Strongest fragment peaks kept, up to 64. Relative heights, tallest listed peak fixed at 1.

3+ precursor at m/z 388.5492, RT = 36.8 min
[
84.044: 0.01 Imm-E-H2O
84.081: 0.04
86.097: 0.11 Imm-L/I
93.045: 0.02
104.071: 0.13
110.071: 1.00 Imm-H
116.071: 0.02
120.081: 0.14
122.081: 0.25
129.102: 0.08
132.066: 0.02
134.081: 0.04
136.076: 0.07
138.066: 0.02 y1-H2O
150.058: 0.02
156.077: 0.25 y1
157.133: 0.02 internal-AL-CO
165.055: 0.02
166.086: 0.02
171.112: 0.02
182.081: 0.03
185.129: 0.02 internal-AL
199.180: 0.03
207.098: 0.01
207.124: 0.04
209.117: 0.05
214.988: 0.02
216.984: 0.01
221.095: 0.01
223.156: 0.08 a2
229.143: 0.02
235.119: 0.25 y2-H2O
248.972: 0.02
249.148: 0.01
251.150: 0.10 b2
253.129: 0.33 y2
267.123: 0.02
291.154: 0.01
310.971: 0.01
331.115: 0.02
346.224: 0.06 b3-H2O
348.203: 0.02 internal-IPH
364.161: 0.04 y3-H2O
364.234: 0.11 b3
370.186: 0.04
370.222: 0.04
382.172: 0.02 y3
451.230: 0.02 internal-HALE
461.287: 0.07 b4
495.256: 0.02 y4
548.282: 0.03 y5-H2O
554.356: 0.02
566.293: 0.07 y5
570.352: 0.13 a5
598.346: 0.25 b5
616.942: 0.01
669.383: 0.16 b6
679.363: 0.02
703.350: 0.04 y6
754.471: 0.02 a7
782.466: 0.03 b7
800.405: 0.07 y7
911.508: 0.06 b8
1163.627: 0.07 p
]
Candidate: HLIPHALEPH - 99%
Error: +0.9 ppm
Bond coverage: 8 of 9
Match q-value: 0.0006
Source protein: Zinc transporter SLC39A7 (SLC39A7, Q92504)
Protein positions: 187-196
Order not shown by the fragments: H1-L2

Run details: Species in the dataset: Homo sapiens and Human immunodeficiency virus 1. Sample details: strain: CD4.221-C*12:02; material: B lymphoblastoid cells; treatment: HIV-1 NL4-3 PolV472A infection; genotype: virus Pol V472A mutant; time: 3 days post infection; extract: HLA class I peptides (W6/32 immunoprecipitation); fraction: odd fraction pool. No protease step here; the peptides were measured undigested. The spectra were recorded on Q Exactive HF.